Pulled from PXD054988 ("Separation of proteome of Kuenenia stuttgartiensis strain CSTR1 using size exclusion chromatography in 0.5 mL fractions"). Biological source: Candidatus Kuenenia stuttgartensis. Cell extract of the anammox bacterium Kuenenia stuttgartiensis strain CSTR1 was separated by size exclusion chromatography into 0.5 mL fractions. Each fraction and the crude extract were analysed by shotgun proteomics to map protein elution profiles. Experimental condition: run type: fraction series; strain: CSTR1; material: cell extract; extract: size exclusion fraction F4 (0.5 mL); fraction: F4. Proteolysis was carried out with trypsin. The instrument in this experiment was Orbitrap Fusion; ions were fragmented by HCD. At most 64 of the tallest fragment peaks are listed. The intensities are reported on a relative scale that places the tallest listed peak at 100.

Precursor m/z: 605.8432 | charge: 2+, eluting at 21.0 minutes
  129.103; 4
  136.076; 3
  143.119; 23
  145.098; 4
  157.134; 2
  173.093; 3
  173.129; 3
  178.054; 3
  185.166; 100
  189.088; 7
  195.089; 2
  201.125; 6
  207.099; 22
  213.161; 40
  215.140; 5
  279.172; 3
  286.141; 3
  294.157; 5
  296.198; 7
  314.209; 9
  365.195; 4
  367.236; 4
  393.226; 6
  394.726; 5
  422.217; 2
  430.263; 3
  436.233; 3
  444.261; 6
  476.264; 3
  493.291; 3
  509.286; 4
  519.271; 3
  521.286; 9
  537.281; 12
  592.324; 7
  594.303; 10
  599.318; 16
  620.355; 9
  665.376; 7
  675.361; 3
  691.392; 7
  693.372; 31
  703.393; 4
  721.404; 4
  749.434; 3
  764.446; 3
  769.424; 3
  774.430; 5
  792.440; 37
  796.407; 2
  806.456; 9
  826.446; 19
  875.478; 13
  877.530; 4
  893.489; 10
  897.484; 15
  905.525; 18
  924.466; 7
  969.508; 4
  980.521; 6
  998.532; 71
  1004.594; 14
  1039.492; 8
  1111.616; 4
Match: VITAGGIHGVVTS
ID confidence: secure, 99%
Modifications: none
Calculated mass: 1209.6717 Da
Precursor mass error: +0.1 ppm
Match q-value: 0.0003
Protein's organism: Kuenenia stuttgartiensis
Order taken from the database: G6-I7, T12-S13
Interpreted peaks: 207.099 y2+, 599.318 y6+, 769.424 y8+, 826.446 y9+, 897.484 y10+, 998.532 y11+, 1111.616 y12+, 213.161 b2+, 314.209 b3+, 749.434 b8+, 806.456 b9+, 905.525 b10+, 1004.594 b11+, 189.088 y2-H2O+, 980.521 y11-H2O+, 296.198 b3-H2O+, 367.236 b4-H2O+, 394.726 b9-H2O++, 444.261 b10-H2O++, 185.166 a2+, 877.530 a10+, 145.098 int TA-CO, 173.093 int TA, 173.129 int VT-CO, 195.089 int HG, 201.125 int VT, 215.140 int IT, 294.157 int HGV, 365.195 int GGIH, 393.226 int HGVV